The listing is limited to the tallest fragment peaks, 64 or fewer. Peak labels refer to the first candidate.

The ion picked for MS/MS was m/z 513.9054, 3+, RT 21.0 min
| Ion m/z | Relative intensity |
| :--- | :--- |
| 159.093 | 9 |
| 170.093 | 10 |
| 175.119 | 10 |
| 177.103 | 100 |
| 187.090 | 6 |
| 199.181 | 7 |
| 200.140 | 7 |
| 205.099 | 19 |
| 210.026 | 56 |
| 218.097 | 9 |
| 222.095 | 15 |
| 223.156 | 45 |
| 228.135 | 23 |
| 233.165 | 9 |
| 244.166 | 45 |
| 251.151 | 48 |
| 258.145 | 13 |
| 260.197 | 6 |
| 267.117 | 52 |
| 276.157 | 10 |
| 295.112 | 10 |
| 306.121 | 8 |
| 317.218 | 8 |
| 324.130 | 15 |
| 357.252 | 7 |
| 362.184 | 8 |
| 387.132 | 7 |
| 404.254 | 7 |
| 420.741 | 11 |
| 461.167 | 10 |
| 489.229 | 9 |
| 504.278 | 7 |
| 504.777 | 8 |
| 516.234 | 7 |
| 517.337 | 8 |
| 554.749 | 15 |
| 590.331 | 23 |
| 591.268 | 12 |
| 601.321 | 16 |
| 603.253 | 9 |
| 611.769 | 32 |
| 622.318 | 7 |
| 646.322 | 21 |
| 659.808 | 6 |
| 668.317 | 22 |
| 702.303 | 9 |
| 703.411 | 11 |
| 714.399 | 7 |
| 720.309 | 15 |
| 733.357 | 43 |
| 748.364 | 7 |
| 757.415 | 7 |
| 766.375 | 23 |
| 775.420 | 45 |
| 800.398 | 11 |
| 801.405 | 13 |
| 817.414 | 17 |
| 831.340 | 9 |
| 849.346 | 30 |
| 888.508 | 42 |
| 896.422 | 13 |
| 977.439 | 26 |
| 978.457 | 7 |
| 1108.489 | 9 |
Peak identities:
  276.157 y2+
  591.268 y5+
  720.309 y6+
  849.346 y7+
  977.439 y8+
  489.229 y8++
  1108.489 y9+
  554.749 y9++
  611.769 y10++
  668.317 y11++
  205.099 b2+
  258.145 y2-H2O+
  516.234 y4-H2O+
  702.303 y6-H2O+
  831.340 y7-H2O+
  603.253 y10-NH3++
  659.808 y11-NH3++
  187.090 b2-H2O+
  177.103 a2+
Best match: GFINMKEEGEEEK
Match confidence: 0.99
Chemical formula: C65H102N16O25S | Calculated mass: 1538.6923 Da | Precursor error: +1.4 ppm | Intensity explained: 31% | Cleavages seen: 8 of 12 | Neutral mass: 1538.694 Da | Residues whose order the peaks leave open: G1-F2, G9-E11, E12-K13
Probable second peptide in the scan: HLEELSGIK [z=2] - b2+ 251.151, y2+ 260.197, y3+ 317.218, y4+ 404.254, y5+ 517.337, b7+ 766.375, y7+ 775.420, y8+ 888.508

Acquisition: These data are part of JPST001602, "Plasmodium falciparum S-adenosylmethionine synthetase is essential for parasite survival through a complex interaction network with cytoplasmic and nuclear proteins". The sample: organism: Plasmodium falciparum; strain: NF54; extract: streptavidin pull-down of biotinylated proteins; method: nanoLC-MS/MS Orbitrap Exploris 480 DDA positive mode. Proteolytic enzyme: trypsin. Fragment ions were generated by HCD.